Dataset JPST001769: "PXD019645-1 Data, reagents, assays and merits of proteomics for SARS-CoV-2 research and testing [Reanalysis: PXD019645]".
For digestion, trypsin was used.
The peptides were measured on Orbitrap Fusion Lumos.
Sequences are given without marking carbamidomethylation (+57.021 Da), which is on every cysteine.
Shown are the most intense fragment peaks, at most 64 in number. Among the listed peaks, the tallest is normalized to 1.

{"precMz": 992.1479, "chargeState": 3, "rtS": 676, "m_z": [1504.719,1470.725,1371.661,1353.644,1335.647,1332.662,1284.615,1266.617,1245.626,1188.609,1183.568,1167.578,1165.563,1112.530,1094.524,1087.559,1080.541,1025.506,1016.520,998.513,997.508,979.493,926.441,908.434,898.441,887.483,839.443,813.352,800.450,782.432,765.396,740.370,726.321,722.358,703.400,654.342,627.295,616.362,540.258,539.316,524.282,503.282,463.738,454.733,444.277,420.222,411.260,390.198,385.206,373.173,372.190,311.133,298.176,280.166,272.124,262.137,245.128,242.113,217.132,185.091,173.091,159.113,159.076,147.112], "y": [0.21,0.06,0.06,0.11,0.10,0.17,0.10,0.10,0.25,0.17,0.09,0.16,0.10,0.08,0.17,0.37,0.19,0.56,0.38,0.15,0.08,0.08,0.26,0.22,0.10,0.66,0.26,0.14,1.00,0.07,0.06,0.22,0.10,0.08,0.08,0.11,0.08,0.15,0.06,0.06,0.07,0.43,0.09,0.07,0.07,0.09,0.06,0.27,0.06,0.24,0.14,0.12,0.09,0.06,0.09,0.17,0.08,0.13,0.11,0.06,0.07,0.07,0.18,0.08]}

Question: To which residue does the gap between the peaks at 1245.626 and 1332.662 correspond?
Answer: A residue mass of 87.032, that of serine (S), matches the observed gap of 87.036.

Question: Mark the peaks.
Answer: {"800.450": "y7", "887.483": "y8", "1025.506": "b10", "503.282": "y4", "1016.520": "y9", "1087.559": "y10", "390.198": "y3", "926.441": "b9", "1245.626": "y12", "373.173": "y3-NH3", "908.434": "b9-H2O", "1504.719": "y15", "159.076": "a2", "1332.662": "y13", "1188.609": "y11", "1094.524": "b11-H2O", "262.137": "y2", "616.362": "y5", "998.513": "y9-H2O", "813.352": "b8", "372.190": "y3-H2O", "217.132": "int. PF-CO", "654.342": "int. PSLLQD", "1353.644": "b14-H2O", "1284.615": "b13", "898.441": "a9", "726.321": "b7", "1266.617": "b13-H2O", "1165.563": "b12-H2O", "1183.568": "b12", "298.176": "int. PSL", "272.124": "int. VGD", "147.112": "y1", "997.508": "a10", "1112.530": "b11", "245.128": "int. PF", "703.400": "y6", "173.091": "int. AT", "782.432": "y7-H2O", "411.260": "int. PSLL", "1470.725": "b15", "540.258": "int. PFASH", "539.316": "int. PSLLQ", "280.166": "int. PSL-H2O", "185.091": "int. SP", "385.206": "int. SPSL", "1371.661": "b14"}

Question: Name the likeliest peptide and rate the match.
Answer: GEPFASHSLVSATSVGDSGTAESPSLLQDK (very high)

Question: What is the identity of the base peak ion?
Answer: That peak, m/z 800.450, is y7: the last 7 residues (PSLLQDK), charge 1+.

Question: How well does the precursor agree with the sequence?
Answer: Error in ppm: +0.5 (calculated m/z 992.1474).

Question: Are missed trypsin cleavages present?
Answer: Missed sites: 0.